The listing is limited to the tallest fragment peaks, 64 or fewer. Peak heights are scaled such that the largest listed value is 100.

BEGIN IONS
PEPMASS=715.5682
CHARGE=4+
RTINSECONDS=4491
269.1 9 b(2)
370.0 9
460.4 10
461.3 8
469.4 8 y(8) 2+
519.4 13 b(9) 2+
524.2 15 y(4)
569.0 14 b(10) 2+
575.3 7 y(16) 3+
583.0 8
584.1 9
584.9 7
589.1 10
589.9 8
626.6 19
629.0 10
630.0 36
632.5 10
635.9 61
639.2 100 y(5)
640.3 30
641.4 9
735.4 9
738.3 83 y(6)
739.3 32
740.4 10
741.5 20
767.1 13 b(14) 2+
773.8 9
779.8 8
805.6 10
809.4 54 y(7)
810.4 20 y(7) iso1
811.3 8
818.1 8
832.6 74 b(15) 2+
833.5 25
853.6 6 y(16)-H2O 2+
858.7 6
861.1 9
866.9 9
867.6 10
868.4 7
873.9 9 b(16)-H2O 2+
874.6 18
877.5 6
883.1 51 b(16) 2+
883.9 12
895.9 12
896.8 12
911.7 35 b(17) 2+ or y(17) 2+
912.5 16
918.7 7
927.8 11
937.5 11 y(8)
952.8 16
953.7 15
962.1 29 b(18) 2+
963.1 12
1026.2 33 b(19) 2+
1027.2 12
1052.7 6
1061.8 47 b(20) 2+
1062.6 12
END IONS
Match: MHNEQVQGLVSHDGMTGTQAVDDM[Oxidation]SR
Estimated confidence: confident
Alternative assignments: none
Mods: oxidation on M24
Formula: C113H183N37O44S3
Theoretical neutral mass: 2858.2382 Da
Precursor mass error: +1.9 ppm
Matched intensity: 52%
Cleavages seen: 11 of 25
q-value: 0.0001
From protein: NADH-quinone oxidoreductase subunit B (nuoB, Q6MIR4)
Protein positions: 1-26
Species: Bdellovibrio bacteriovorus
Precursor neutral mass: 2858.244 Da
Stretches of unproven order: M1-H2, N3-L9, S11-G14, G17-T18, D23-R26

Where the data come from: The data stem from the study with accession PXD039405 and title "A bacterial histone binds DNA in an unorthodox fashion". Experimental condition: organism: Bdellovibrio bacteriovorus; material: cells; extract: sucrose gradient top fraction (soluble cytosolic proteins); method: LTQ Orbitrap Velos, CID, 120 min stepped gradient. Digest: trypsin. Fragmentation by CID. Low-resolution MS/MS; allow 0.5 m/z on fragment masses.